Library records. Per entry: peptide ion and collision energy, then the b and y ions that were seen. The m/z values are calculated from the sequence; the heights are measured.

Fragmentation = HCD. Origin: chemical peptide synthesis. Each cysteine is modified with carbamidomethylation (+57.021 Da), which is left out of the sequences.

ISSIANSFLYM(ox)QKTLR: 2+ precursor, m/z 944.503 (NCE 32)
<peaks>
175.119, 47 <y1+>
201.123, 69 <b2+>
288.155, 75 <b3+>
389.251, 63 <y3+>
517.346, 22 <y4+>
645.404, 39 <y5+>
708.869, 29 <y11++>
744.387, 41 <y12++>
792.440, 71 <y6+>
800.929, 24 <y13++>
844.445, 37 <y14++>
887.961, 33 <y15++>
955.503, 98 <y7+>
1068.587, 76 <y8+>
1215.655, 57 <y9+>
1302.688, 67 <y10+>
1487.767, 100 <y12+>
</peaks>

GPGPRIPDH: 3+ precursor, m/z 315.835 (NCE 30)
<peaks>
155.081, 17 <b2+>
156.077, 100 <y1+>
271.104, 14 <y2+>
367.701, 18 <y6++>
368.156, 16 <y3+>
396.212, 96 <y7++>
481.241, 4 <y4+>
637.342, 20 <y5+>
734.394, 5 <y6+>
</peaks>

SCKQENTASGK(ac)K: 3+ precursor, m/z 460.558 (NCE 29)
<peaks>
147.113, 9 <y1+>
248.070, 15 <b2+>
317.218, 9 <y2+>
374.158, 3 <b6++>
374.240, 21 <y3+>
424.682, 8 <b7++>
461.272, 100 <y4+>
504.223, 9 <b4+>
532.309, 36 <y5+>
566.801, 13 <y10++>
633.266, 5 <b5+>
633.357, 16 <y6+>
646.817, 2 <y11++>
747.309, 3 <b6+>
876.442, 2 <y8+>
</peaks>

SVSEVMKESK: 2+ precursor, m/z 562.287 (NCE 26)
<peaks>
147.113, 7 <y1+>
187.108, 33 <b2+>
234.145, 21 <y2+>
274.140, 7 <b3+>
361.199, 2 <y6++>
363.187, 4 <y3+>
403.182, 6 <b4+>
425.721, 2 <y7++>
469.237, 70 <y8++>
491.282, 7 <y4+>
502.251, 5 <b5+>
518.771, 7 <y9++>
622.323, 19 <y5+>
633.291, 2 <b6+>
721.391, 18 <y6+>
761.386, 1 <b7+>
850.434, 13 <y7+>
890.429, 16 <b8+>
937.466, 100 <y8+>
977.461, 7 <b9+>
</peaks>

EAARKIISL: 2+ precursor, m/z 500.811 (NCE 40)
<peaks>
132.102, 54 <y1+>
201.087, 10 <b2+>
219.134, 99 <y2+>
332.218, 2 <y3+>
335.206, 22 <b6++>
391.748, 6 <b7++>
428.225, 23 <b4+>
435.264, 9 <b8++>
436.290, 4 <y8++>
556.320, 100 <b5+>
669.404, 87 <b6+>
782.488, 32 <b7+>
800.535, 14 <y7+>
869.520, 7 <b8+>
871.572, 7 <y8+>
</peaks>

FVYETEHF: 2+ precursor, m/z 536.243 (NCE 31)
<peaks>
166.086, 27 <y1+>
247.144, 30 <b2+>
303.145, 64 <y2+>
432.188, 11 <y3+>
533.235, 24 <y4+>
662.278, 25 <y5+>
825.341, 100 <y6+>
924.410, 17 <y7+>
</peaks>

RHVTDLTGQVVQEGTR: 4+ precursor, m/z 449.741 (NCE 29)
<peaks>
175.119, 8 <y1+>
294.167, 6 <b2+>
295.648, 3 <y5++>
305.159, 14 <b5++>
333.188, 28 <y3+>
345.182, 1 <y6++>
361.701, 14 <b6++>
393.236, 7 <b3+>
412.225, 33 <b7++>
440.735, 21 <b8++>
462.231, 35 <y4+>
487.257, 1 <y9++>
494.283, 5 <b4+>
504.765, 56 <b9++>
554.299, 9 <b10++>
590.289, 100 <y5+>
609.310, 26 <b5+>
689.358, 27 <y6+>
722.394, 28 <b6+>
788.426, 6 <y7+>
823.442, 14 <b7+>
880.464, 16 <b8+>
1008.522, 28 <b9+>
</peaks>

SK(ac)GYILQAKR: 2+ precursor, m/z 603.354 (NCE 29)
<peaks>
175.119, 9 <y1+>
258.145, 35 <b2+>
303.214, 4 <y2+>
315.166, 21 <b3+>
374.251, 8 <y3+>
474.785, 9 <y8++>
478.230, 9 <b4+>
502.310, 14 <y4+>
559.838, 15 <y9++>
591.314, 3 <b5+>
615.394, 29 <y5+>
704.398, 1 <b6+>
728.478, 27 <y6+>
891.541, 15 <y7+>
903.493, 1 <b8+>
948.562, 100 <y8+>
</peaks>

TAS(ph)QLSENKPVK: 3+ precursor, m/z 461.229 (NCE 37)
<peaks>
147.113, 84 <y1+>
173.092, 34 <b2+>
246.181, 17 <y2+>
293.190, 6 <y5++>
343.234, 100 <y3+>
401.227, 11 <y7++>
457.769, 10 <y8++>
471.329, 18 <y4+>
585.372, 25 <y5+>
605.297, 4 <y10++>
714.414, 21 <y6+>
801.446, 81 <y7+>
914.531, 22 <y8+>
</peaks>

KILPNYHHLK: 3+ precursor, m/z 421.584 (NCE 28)
<peaks>
147.113, 29 <y1+>
242.186, 7 <b2+>
260.197, 11 <y2+>
267.661, 6 <y4++>
349.193, 4 <y5++>
355.270, 7 <b3+>
397.256, 18 <y3+>
406.214, 8 <y6++>
452.323, 2 <b4+>
454.741, 100 <y7++>
502.277, 8 <b8++>
511.283, 37 <y8++>
534.315, 15 <y4+>
558.819, 5 <b9++>
566.366, 3 <b5+>
567.825, 11 <y9++>
697.378, 13 <y5+>
811.421, 14 <y6+>
866.488, 7 <b7+>
908.474, 45 <y7+>
</peaks>